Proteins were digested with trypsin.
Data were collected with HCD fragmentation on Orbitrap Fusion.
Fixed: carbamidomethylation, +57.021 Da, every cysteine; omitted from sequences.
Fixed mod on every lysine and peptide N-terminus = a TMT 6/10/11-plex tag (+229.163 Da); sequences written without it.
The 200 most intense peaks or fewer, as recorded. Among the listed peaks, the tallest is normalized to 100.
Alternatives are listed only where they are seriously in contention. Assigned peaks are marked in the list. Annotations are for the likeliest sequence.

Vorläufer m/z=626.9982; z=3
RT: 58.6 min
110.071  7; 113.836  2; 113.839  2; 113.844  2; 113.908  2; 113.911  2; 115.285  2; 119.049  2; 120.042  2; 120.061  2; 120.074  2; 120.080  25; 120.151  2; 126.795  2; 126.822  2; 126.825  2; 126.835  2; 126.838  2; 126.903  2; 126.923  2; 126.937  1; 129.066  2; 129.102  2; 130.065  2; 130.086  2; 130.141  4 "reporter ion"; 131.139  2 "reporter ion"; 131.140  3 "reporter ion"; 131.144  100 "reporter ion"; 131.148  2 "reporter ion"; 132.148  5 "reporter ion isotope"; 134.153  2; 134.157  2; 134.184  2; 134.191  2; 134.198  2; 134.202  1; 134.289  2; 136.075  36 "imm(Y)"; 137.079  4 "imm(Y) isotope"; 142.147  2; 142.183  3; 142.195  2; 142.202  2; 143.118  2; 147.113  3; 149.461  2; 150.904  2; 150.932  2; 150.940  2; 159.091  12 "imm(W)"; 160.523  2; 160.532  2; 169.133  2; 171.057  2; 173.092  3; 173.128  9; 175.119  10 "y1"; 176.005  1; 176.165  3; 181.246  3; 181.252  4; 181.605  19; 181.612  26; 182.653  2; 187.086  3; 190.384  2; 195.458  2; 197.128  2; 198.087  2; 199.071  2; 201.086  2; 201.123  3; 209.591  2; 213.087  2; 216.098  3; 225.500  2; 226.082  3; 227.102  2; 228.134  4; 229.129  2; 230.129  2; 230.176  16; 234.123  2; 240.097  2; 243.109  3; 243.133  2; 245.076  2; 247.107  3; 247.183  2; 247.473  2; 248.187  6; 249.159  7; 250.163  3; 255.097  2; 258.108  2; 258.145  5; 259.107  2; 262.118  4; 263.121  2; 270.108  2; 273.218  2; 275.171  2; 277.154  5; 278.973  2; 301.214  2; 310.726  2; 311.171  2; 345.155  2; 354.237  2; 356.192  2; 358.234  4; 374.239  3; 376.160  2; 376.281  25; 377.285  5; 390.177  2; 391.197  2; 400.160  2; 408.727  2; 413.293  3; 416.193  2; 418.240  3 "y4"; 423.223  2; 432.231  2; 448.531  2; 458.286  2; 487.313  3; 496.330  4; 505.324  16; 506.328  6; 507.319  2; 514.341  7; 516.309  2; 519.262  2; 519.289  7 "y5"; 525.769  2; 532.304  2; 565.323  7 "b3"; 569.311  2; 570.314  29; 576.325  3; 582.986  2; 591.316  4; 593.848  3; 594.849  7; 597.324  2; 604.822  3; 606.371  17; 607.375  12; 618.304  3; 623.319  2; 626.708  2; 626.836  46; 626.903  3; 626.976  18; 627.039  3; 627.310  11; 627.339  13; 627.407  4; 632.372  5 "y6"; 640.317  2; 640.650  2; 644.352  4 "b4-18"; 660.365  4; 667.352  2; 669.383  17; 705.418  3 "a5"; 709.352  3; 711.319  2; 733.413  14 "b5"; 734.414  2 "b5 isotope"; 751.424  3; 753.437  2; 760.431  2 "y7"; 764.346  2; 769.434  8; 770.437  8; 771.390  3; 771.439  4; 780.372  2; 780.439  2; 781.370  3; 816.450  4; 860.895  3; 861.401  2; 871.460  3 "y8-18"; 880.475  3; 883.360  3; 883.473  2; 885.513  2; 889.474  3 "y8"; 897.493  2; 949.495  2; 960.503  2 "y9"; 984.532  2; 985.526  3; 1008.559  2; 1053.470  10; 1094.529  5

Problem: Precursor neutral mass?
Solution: It comes to 1877.973 Da, via (m/z − 1.00728) × 3.

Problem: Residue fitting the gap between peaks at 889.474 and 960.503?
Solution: The residue matching the gap of 71.029 is alanine (A), residue mass 71.037.

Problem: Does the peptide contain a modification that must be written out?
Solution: No.

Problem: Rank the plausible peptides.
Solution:
#1 AYTPAWAEQITGVSR (90%)

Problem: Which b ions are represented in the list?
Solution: b3 and b5.

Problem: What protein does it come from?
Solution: Respiratory nitrate reductase 1 alpha chain (narG, P09152), residues 502 to 516.